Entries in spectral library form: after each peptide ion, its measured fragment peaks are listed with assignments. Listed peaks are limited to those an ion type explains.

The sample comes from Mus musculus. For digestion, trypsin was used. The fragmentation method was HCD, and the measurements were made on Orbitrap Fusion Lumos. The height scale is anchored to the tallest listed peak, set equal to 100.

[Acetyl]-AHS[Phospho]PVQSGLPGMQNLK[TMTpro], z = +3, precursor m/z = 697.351
x:155.081, intensity:21.4, annotation:internal PG
x:286.122, intensity:13.0, annotation:internal PGM
x:305.214, intensity:14.2, annotation:cleaved tag
x:320.135, intensity:14.0, annotation:b3-H3PO4
x:414.180, intensity:19.4, annotation:internal PGMQ
x:418.112, intensity:20.0, annotation:b3
x:451.320, intensity:100.0, annotation:y1
x:528.223, intensity:9.0, annotation:internal PGMQN
x:537.800, intensity:10.8, annotation:y7-NH3^2
x:546.313, intensity:27.9, annotation:y7^2
x:564.404, intensity:31.2, annotation:y2
x:614.233, intensity:24.3, annotation:b5
x:644.314, intensity:8.2, annotation:b6-H3PO4
x:678.446, intensity:33.6, annotation:y3
x:742.291, intensity:20.5, annotation:b6
x:788.367, intensity:9.3, annotation:b8-H3PO4
x:789.478, intensity:12.7, annotation:y4-NH3
x:806.505, intensity:10.6, annotation:y4
x:868.333, intensity:20.0, annotation:b8-H2O
x:886.344, intensity:16.8, annotation:b8
x:901.451, intensity:18.3, annotation:b9-H3PO4
x:971.433, intensity:12.5, annotation:a9
x:999.427, intensity:27.6, annotation:b9
How sure: 99%

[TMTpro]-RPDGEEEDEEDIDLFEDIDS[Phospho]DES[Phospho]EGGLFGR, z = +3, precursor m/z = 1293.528
x:120.081, intensity:27.7, annotation:imm. F
x:175.119, intensity:14.1, annotation:y1
x:201.123, intensity:17.6, annotation:internal DI-CO
x:229.118, intensity:11.9, annotation:internal DI
x:232.140, intensity:24.2, annotation:y2
x:305.214, intensity:22.7, annotation:cleaved tag
x:337.201, intensity:29.0, annotation:b3^2
x:379.208, intensity:16.7, annotation:y3
x:461.316, intensity:16.2, annotation:b1
x:549.315, intensity:11.2, annotation:y5
x:559.275, intensity:16.6, annotation:b7^2
x:606.335, intensity:51.5, annotation:y6
x:616.789, intensity:51.6, annotation:b8^2
x:673.394, intensity:32.9, annotation:b3
x:681.311, intensity:15.6, annotation:b9^2
x:735.377, intensity:14.2, annotation:y7
x:745.832, intensity:21.2, annotation:b10^2
x:803.344, intensity:100.0, annotation:b11^2
x:859.887, intensity:12.4, annotation:b12^2
x:908.396, intensity:21.0, annotation:b13-H2O^2
x:917.399, intensity:88.1, annotation:b13^2
x:933.441, intensity:30.0, annotation:y9-H3PO4
x:973.938, intensity:11.3, annotation:b14^2
x:1048.469, intensity:20.3, annotation:y10-H3PO4
x:1605.674, intensity:21.7, annotation:b11
How sure: 99%